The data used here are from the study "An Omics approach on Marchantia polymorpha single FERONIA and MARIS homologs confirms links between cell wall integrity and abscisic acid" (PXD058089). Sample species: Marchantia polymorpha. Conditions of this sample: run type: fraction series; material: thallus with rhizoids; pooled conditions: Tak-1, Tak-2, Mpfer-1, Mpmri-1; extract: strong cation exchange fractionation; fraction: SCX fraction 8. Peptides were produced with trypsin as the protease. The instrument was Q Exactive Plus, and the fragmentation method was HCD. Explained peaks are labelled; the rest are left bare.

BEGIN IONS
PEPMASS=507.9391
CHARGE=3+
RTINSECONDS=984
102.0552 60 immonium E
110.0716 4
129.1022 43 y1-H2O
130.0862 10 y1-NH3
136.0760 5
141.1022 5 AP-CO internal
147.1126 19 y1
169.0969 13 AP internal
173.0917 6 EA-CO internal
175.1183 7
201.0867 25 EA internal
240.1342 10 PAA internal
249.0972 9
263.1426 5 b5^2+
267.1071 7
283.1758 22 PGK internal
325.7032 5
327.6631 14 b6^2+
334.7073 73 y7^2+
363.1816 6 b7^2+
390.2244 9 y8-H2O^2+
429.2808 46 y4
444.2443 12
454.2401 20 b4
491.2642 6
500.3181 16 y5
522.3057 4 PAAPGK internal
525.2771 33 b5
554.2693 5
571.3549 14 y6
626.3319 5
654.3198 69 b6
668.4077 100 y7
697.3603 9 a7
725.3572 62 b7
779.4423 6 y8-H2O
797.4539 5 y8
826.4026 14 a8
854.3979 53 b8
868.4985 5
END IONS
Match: RAPEAEAEPAAPGKK (confidence 99%)
Modified residues: none
Monoisotopic mass: 1520.7947 Da
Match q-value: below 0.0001
Source protein: Pre-mRNA-processing factor 19 (Mp_4g08560, A0AAF6B7T1)
Residues: 153-167
Protein's organism: Marchantia polymorpha